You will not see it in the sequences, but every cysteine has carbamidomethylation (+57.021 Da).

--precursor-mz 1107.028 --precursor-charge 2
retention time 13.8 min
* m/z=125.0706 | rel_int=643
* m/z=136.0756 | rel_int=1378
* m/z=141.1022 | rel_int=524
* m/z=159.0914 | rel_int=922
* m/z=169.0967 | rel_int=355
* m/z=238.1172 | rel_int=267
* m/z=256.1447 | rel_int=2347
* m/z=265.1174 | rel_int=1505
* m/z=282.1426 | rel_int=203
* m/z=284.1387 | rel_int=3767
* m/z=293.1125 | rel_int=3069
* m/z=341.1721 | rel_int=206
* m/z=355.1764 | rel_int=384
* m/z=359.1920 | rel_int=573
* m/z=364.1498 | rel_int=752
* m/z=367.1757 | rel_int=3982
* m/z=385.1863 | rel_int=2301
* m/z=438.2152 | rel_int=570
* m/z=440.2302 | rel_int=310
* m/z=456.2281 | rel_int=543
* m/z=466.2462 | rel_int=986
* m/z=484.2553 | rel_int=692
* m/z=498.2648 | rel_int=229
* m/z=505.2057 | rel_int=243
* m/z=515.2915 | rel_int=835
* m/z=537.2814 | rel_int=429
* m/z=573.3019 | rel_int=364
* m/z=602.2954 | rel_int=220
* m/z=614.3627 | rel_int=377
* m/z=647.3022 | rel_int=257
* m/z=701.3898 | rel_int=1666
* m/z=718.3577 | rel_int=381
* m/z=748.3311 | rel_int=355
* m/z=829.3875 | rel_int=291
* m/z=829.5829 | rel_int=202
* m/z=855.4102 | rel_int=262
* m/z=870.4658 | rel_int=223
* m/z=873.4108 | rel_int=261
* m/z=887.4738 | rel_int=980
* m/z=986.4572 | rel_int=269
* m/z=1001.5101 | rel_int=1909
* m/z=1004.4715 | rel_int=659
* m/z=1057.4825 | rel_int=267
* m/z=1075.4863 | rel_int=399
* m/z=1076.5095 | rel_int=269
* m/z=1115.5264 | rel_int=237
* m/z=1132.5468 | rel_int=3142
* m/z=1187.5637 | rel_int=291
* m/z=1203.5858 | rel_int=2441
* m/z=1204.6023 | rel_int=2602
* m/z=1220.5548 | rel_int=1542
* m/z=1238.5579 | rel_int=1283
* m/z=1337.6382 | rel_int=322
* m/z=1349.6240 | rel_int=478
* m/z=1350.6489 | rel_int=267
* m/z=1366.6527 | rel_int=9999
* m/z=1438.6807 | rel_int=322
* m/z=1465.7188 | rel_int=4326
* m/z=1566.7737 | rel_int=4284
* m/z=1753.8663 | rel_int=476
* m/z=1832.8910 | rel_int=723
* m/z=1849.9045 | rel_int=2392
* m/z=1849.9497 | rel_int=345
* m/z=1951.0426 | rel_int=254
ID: YEAPWTVYAMNWSVRPDK
Probability correct: 99%
Modified residues: none | Molecular formula: C103H145N25O28S | Bond coverage: 13 of 17 | Observed mass: 2212.041 Da | Order not shown by the fragments: Y1-E2, P4-W5, P16-K18
What each peak is: {"136.0756": "Imm-Y", "141.1022": "internal AP-CO", "159.0914": "Imm-W", "169.0967": "internal AP", "256.1447": "internal PW-CO", "265.1174": "a2+", "284.1387": "internal PW", "293.1125": "b2+", "355.1764": "internal APW", "359.1920": "y3+", "364.1498": "b3+", "367.1757": "internal PWT-H2O", "385.1863": "internal PWT", "484.2553": "internal PWTV", "498.2648": "y4-NH3+", "515.2915": "y4+", "602.2954": "y10++", "614.3627": "y5+", "701.3898": "y6+", "718.3577": "internal PWTVYA", "748.3311": "b6+", "829.3875": "b7-H2O+", "887.4738": "y7+", "1001.5101": "y8+", "1115.5264": "y9-NH3+", "1132.5468": "y9+", "1203.5858": "y10+", "1349.6240": "y11-NH3+", "1366.6527": "y11+", "1465.7188": "y12+", "1566.7737": "y13+", "1832.8910": "y15-NH3+", "1849.9045": "y15+"}

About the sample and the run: Proteins were proteolysed with trypsin. The spectra were recorded on Orbitrap Fusion Lumos.